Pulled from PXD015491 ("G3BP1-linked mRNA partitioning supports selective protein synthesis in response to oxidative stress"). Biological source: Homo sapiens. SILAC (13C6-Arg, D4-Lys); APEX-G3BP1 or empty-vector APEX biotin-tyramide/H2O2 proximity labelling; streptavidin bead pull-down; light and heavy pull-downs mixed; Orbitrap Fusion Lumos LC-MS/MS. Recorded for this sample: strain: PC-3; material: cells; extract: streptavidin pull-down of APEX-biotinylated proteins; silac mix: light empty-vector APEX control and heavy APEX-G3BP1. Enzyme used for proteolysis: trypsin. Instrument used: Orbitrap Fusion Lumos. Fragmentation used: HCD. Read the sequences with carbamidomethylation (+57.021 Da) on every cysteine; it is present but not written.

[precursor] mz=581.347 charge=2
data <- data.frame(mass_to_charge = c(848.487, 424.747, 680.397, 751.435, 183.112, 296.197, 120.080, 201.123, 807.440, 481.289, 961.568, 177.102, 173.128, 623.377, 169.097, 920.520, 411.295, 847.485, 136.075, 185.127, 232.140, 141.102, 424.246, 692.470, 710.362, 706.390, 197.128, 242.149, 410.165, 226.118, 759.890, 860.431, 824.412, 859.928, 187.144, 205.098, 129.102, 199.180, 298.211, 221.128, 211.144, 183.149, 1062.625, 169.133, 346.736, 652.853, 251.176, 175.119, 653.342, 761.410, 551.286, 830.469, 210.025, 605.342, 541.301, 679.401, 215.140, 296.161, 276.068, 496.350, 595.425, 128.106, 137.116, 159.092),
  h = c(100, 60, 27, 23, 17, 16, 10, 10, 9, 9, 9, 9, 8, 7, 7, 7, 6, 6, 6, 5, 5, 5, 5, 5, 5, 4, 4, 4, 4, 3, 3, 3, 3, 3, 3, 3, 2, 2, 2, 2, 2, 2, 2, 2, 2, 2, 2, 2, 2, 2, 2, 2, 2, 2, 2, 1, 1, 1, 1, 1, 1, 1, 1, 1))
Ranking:
1. VTLPAGPDILR(+10.01) | almost certain
Modifications: a heavy SILAC label on R11
Molecular formula: C46[13C]6H90N10[15N]4O15
Explained intensity: 73%
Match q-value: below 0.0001
Protein match: Protein MAL2 (MAL2, Q969L2)
Location: 23-33
Protein's organism: Homo sapiens
Observed mass: 1160.679 Da
Residues whose order the peaks leave open: P7-D8
Fragment ions: 141.10 int(PA-CO); 169.10 int(PA); 173.13 a2; 183.11 b2-H2O; 183.15 int(LP-CO); 185.13 y1; 187.14 int(TL-CO); 197.13 int(TL-H2O); 201.12 b2; 211.14 int(LP); 215.14 int(TL); 226.12 int(PAG); 296.20 b3-H2O; 298.21 y2; 411.30 y3; 424.75 y8 2+; 481.29 y9 2+; 551.29 int(PAGPDI); 623.38 y5; 680.40 y6; 751.44 y7; 830.47 y8-H2O; 848.49 y8; 961.57 y9; 1062.63 y10